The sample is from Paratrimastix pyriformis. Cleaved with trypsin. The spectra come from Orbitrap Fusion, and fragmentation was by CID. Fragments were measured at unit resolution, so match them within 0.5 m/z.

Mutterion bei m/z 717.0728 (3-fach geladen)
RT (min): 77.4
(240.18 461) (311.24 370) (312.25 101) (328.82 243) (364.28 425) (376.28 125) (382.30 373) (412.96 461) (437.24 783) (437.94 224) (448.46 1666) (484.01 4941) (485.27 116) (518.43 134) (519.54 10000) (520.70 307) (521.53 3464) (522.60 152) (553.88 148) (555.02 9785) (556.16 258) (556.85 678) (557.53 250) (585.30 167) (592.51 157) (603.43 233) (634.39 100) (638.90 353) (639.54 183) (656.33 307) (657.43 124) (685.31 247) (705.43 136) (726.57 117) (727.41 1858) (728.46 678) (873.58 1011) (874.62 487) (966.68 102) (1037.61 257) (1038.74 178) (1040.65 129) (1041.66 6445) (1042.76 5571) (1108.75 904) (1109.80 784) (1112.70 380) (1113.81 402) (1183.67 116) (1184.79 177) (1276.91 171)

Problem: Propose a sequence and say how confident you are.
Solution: {"(tmt)-AAAAAAAPAAAAPAPAAEEK(tmt)": "99%"}

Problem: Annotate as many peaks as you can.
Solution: y3 634.39, y4 705.43, y6 873.58, y6²⁺ 437.24, y8 1041.66, y8²⁺ 521.53, y9 1112.70, y9²⁺ 556.85, b6 656.33, b6²⁺ 328.82, b7 727.41, b7²⁺ 364.28, b9²⁺ 448.46, b10 966.68, b10²⁺ 484.01, b11 1037.61, b11²⁺ 519.54, b12 1108.75, b12²⁺ 555.02, b13²⁺ 603.43, b14²⁺ 638.90, b6 M+1 657.43, b7 M+1 728.46, y6 M+1 874.62, b11 M+1 1038.74, b12 M+1 1109.80